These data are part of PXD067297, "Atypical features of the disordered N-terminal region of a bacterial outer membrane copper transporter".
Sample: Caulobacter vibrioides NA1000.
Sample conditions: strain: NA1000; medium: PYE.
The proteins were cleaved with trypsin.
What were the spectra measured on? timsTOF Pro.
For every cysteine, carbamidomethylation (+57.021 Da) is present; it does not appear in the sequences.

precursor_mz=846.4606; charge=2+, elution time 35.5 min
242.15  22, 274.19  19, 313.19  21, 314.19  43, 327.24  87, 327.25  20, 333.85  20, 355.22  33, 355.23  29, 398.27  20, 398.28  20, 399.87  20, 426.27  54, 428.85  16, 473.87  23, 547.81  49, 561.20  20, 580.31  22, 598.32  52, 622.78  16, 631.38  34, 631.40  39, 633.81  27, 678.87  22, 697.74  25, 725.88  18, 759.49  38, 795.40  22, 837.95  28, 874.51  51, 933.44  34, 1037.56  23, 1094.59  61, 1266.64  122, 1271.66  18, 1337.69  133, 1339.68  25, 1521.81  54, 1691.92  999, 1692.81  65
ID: IGAIAGDGYDKPIFVR (99%)
Monoisotopic mass: 1690.9043 Da | Error: +1.4 ppm | Explained intensity: 80% | Bonds covered: 11 of 15 | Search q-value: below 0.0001 | Protein match: TolR protein (tolR, A0A0H3CEM6) | Position in protein: 102-117 | Taxon: Caulobacter vibrioides | Order not shown by the fragments: I1-G2, G6-D7, P12-I13, V15-R16
Peak assignments:
* 242.15 = b3
* 274.19 = y2
* 327.24 = a4
* 355.23 = b4
* 426.27 = b5
* 547.81 = y9^2
* 580.31 = b7-H2O
* 598.32 = b7
* 631.40 = y5
* 725.88 = y13^2
* 759.49 = y6
* 837.95 = p-NH3^2
* 874.51 = y7
* 933.44 = b10
* 1037.56 = y8
* 1094.59 = y9
* 1266.64 = y11
* 1271.66 = b13
* 1337.69 = y12
* 1521.81 = y14
* 1691.92 = p